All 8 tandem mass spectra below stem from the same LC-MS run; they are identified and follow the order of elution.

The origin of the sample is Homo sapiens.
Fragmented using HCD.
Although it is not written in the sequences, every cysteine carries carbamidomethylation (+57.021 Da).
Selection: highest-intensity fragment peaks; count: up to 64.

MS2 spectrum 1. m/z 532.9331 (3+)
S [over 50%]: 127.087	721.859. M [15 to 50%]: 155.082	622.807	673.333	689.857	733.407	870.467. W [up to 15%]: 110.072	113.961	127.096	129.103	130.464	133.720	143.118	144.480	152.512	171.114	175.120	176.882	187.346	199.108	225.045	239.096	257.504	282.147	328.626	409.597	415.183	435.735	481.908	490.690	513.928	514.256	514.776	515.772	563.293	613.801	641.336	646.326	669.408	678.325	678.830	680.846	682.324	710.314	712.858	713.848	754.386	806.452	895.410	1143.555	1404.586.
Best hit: GPPTTDSAHGLQM(ox)LR - confident
Modified residues: oxidation on M13 | Cleavages seen: 10 of 14 | Protein's organism: Homo sapiens | Precursor neutral mass: 1595.777 Da
Fragment ions:
- 175.120: y1
- 563.293: y4
- 733.407: y6
- 870.467: y7
- 435.735: y7++
- 514.776: y9++
- 1143.555: y10
- 622.807: y11++
- 673.333: y12++
- 721.859: y13++
- 513.928: y14+++
- 155.082: b2
- 669.408: y6-CH4SO
- 613.801: y11-H2O++
- 641.336: y12-CH4SO++
- 689.857: y13-CH4SO++
- 712.858: y13-H2O++
- 127.087: a2
- 143.118: GL-CO internal
- 171.114: GL internal
- 199.108: PT internal
- 415.183: PTTD internal
- 110.072: immonium H

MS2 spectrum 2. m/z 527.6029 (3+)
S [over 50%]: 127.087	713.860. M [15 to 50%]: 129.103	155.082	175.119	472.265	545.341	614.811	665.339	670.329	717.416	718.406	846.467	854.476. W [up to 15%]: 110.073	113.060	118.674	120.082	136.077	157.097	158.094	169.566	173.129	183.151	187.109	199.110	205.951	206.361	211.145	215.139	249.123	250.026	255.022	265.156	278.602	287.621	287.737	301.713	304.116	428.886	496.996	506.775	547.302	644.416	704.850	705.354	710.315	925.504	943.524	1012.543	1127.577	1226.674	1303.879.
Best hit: GPPTTDSAHGLQMLR - confident
Modified residues: none | Cleavages seen: 10 of 14 | Protein's organism: Homo sapiens | Precursor neutral mass: 1579.787 Da
Fragment ions:
- 175.119: y1
- 547.302: y4
- 717.416: y6
- 854.476: y7
- 925.504: y8
- 1012.543: y9
- 506.775: y9++
- 1127.577: y10
- 614.811: y11++
- 665.339: y12++
- 713.860: y13++
- 155.082: b2
- 158.094: y1-NH3
- 704.850: y13-H2O++
- 705.354: y13-NH3++
- 127.087: a2
- 199.110: PT internal
- 304.116: TDS internal
- 110.073: immonium H

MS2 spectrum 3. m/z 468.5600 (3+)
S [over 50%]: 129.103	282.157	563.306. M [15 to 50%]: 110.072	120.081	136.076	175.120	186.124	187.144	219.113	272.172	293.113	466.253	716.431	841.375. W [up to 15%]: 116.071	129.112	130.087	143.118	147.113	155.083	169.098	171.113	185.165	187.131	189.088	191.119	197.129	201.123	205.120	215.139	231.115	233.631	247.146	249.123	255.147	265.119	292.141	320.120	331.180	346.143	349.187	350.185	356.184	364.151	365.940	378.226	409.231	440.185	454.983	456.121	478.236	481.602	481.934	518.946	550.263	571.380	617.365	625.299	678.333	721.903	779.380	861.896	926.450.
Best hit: GKYEFTDPGHPR - confident
Modified residues: none | Cleavages seen: 10 of 11 | Protein's organism: Homo sapiens | Precursor neutral mass: 1402.658 Da
Fragment ions:
- 175.120: y1
- 272.172: y2
- 409.231: y3
- 205.120: y3++
- 466.253: y4
- 233.631: y4++
- 563.306: y5
- 282.157: y5++
- 678.333: y6
- 779.380: y7
- 926.450: y8
- 186.124: b2
- 349.187: b3
- 478.236: b4
- 625.299: b5
- 841.375: b7
- 255.147: y2-NH3
- 169.098: b2-NH3
- 331.180: b3-H2O
- 155.083: PG internal
- 231.115: FT-H2O internal
- 249.123: FT internal
- 265.119: YE-CO internal
- 292.141: PGH internal
- 293.113: YE internal
- 346.143: FTD-H2O internal
- 364.151: FTD internal
- 440.185: YEF internal
- 110.072: immonium H
- 120.081: immonium F
- 129.112: immonium R
- 136.076: immonium Y

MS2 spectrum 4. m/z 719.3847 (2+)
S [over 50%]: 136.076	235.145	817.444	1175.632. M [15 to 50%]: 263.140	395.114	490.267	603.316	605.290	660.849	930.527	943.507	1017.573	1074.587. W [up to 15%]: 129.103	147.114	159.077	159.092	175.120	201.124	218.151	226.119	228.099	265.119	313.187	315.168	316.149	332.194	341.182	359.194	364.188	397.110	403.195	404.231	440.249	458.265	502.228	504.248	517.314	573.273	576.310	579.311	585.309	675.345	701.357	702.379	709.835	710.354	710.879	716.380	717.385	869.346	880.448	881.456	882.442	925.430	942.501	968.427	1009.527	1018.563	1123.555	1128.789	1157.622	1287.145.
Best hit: VYTGSLVIDSANAK - confident
Modified residues: none | Cleavages seen: 9 of 13 | Protein's organism: Homo sapiens | Precursor neutral mass: 1436.755 Da
Fragment ions:
- 147.114: y1
- 218.151: y2
- 332.194: y3
- 490.267: y5
- 605.290: y6
- 817.444: y8
- 930.527: y9
- 1074.587: y11
- 1175.632: y12
- 263.140: b2
- 364.188: b3
- 129.103: y1-H2O
- 201.124: y2-NH3
- 315.168: y3-NH3
- 1157.622: y12-H2O
- 579.311: y12-H2O++
- 660.849: y13-H2O++
- 403.195: b4-H2O
- 603.316: b6-H2O
- 702.379: b7-H2O
- 235.145: a2
- 159.077: TG internal
- 265.119: YT internal
- 316.149: IDS internal
- 359.194: TGSL internal
- 136.076: immonium Y

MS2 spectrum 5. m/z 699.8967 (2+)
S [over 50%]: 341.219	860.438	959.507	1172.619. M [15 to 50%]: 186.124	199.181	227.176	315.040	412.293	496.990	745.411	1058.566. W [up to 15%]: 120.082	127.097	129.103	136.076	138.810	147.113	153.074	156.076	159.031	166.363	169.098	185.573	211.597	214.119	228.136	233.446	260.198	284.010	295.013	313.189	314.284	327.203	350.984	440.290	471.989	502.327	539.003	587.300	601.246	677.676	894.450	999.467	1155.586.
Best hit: LLNVVDNEELIK - confident
Modified residues: none | Cleavages seen: 8 of 11 | Protein's organism: Homo sapiens | Precursor neutral mass: 1397.779 Da
Fragment ions:
- 147.113: y1
- 260.198: y2
- 502.327: y4
- 745.411: y6
- 860.438: y7
- 959.507: y8
- 1172.619: y10
- 227.176: b2
- 341.219: b3
- 440.290: b4
- 129.103: y1-H2O
- 1155.586: y10-NH3
- 199.181: a2
- 412.293: a4
- 186.124: NV-CO internal
- 214.119: NV internal
- 228.136: LN internal
- 313.189: NVV internal
- 327.203: LNV internal

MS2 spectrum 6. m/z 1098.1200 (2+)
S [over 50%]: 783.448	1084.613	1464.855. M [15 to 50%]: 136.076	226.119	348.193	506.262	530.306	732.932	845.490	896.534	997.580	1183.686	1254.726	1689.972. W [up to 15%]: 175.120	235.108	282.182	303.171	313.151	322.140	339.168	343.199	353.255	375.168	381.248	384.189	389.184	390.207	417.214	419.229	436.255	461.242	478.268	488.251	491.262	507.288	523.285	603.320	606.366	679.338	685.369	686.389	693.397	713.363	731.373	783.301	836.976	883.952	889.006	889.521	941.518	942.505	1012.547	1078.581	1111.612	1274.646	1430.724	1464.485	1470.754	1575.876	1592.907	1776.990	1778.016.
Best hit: ALYASPQPLAVSTLPGVGQVAR - confident
Modified residues: none | Cleavages seen: 14 of 21 | Protein's organism: Homo sapiens | Precursor neutral mass: 2194.225 Da
Fragment ions:
- 175.120: y1
- 530.306: y5
- 686.389: y7
- 783.448: y8
- 896.534: y9
- 997.580: y10
- 1084.613: y11
- 1183.686: y12
- 1254.726: y13
- 1464.855: y15
- 732.932: y15++
- 1592.907: y16
- 1689.972: y17
- 845.490: y17++
- 1776.990: y18
- 889.006: y18++
- 348.193: b3
- 419.229: b4
- 506.262: b5
- 603.320: b6
- 731.373: b7
- 941.518: b9
- 1012.547: b10
- 1111.612: b11
- 1575.876: y16-NH3
- 836.976: y17-NH3++
- 488.251: b5-H2O
- 713.363: b7-H2O
- 478.268: a5
- 226.119: PQ internal
- 235.108: YA internal
- 282.182: PLA internal
- 313.151: SPQ internal
- 322.140: YAS internal
- 381.248: PLAV internal
- 384.189: ASPQ internal
- 436.255: PQPL internal
- 606.366: PQPLAV internal
- 136.076: immonium Y

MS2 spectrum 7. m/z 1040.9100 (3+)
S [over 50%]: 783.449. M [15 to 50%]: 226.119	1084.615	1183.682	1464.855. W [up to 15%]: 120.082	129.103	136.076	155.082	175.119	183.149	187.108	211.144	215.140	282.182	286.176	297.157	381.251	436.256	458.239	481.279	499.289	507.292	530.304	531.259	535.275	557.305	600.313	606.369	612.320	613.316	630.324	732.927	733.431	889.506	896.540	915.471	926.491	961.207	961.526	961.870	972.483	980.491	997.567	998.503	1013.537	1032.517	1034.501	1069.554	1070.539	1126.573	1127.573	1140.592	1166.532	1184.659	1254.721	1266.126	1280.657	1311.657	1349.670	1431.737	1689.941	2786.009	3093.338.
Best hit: SVVVNMPAQALYASPQPLAVSTLPGVGQVAR - confident
Modified residues: none | Cleavages seen: 14 of 30 | Protein's organism: Homo sapiens | Precursor neutral mass: 3119.708 Da
Fragment ions:
- 175.119: y1
- 530.304: y5
- 783.449: y8
- 896.540: y9
- 997.567: y10
- 1084.615: y11
- 1183.682: y12
- 1254.721: y13
- 1464.855: y15
- 732.927: y15++
- 187.108: b2
- 286.176: b3
- 499.289: b5
- 630.324: b6
- 1431.737: b14
- 481.279: b5-H2O
- 612.320: b6-H2O
- 980.491: b10-NH3
- 155.082: PG internal
- 183.149: PL-CO internal
- 211.144: PL internal
- 215.140: TL internal
- 226.119: PQ internal
- 282.182: PLA internal
- 297.157: PAQ internal
- 381.251: PLAV internal
- 436.256: PQPL internal
- 507.292: PQPLA internal
- 136.076: immonium Y
- 733.431: y15++ isotope

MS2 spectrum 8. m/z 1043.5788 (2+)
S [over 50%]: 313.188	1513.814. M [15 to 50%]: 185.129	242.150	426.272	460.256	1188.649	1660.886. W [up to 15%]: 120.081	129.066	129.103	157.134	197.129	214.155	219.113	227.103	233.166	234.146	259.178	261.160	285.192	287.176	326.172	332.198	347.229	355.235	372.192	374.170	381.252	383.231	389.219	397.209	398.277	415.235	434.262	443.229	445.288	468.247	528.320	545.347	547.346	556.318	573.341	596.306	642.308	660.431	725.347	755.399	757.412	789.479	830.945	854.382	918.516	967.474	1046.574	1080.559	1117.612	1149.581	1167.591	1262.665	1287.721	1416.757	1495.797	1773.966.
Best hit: ALQIFPEVAAQEEILSISK - confident
Modified residues: none | Cleavages seen: 16 of 18 | Protein's organism: Homo sapiens | Precursor neutral mass: 2085.143 Da
Fragment ions:
- 234.146: y2
- 347.229: y3
- 434.262: y4
- 547.346: y5
- 660.431: y6
- 789.479: y7
- 918.516: y8
- 1046.574: y9
- 1117.612: y10
- 1188.649: y11
- 1287.721: y12
- 1416.757: y13
- 1513.814: y14
- 757.412: y14++
- 1660.886: y15
- 830.945: y15++
- 1773.966: y16
- 185.129: b2
- 313.188: b3
- 426.272: b4
- 573.341: b5
- 129.103: y1-H2O
- 1495.797: y14-H2O
- 556.318: b5-NH3
- 157.134: a2
- 285.192: a3
- 398.277: a4
- 545.347: a5
- 214.155: LQ-CO internal
- 227.103: PE internal
- 233.166: IF-CO internal
- 242.150: LQ internal
- 261.160: IF internal
- 326.172: PEV internal
- 355.235: LQI internal
- 374.170: FPE internal
- 389.219: QIF internal
- 397.209: PEVA internal
- 468.247: PEVAA internal
- 596.306: PEVAAQ internal
- 120.081: immonium F